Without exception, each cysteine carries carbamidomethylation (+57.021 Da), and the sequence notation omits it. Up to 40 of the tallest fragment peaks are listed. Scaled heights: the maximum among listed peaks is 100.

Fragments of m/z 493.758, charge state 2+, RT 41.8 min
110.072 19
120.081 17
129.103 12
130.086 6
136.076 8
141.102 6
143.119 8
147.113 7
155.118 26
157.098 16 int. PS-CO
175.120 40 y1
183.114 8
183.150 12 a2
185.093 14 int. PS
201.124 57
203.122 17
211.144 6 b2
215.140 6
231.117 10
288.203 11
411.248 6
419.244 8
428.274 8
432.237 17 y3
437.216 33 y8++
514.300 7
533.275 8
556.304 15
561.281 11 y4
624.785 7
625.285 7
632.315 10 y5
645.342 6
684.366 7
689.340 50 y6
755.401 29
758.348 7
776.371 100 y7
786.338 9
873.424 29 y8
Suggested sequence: IPSGAEWAR (prob. 0.99)
Mods: none
Formula: C44H67N13O13
Protein: Interleukin-27 receptor subunit alpha (IL27RA, Q6UWB1)
Location: 289-297
Organism: Homo sapiens
Measured neutral mass: 985.501 Da

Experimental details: Species of origin: Homo sapiens. Peptides were fragmented with HCD.